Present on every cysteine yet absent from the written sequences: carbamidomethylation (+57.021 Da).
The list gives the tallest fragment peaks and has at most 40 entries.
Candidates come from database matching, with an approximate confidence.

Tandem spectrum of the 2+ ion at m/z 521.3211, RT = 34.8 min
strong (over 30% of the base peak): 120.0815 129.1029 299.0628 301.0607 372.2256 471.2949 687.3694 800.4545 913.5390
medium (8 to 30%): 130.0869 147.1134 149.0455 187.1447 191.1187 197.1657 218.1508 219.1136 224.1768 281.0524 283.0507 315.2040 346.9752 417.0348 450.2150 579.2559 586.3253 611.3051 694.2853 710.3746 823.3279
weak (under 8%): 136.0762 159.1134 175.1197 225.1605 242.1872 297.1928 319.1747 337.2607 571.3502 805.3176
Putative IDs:
- KLLTDVGPAK (0.99)
Calculated monoisotopic mass: 1040.6230 Da; Error: +4.5 ppm; Explained intensity: 56%; Protein match: Cilia- and flagella-associated protein 52 (CFAP52, Q8N1V2); Precursor neutral mass: 1040.628 Da
Ion assignments:
| m/z | ion |
|---|---|
| 147.1134 | y1 |
| 218.1508 | y2 |
| 315.2040 | y3 |
| 372.2256 | y4 |
| 471.2949 | y5 |
| 586.3253 | y6 |
| 687.3694 | y7 |
| 800.4545 | y8 |
| 913.5390 | y9 |
| 242.1872 | b2 |
| 571.3502 | b5 |
| 129.1029 | y1-H2O |
| 130.0869 | y1-NH3 |
| 297.1928 | y3-H2O |
| 224.1768 | b2-H2O |
| 225.1605 | b2-NH3 |
| 337.2607 | b3-H2O |

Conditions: Material from Homo sapiens was analysed. Fragmentation mode: HCD.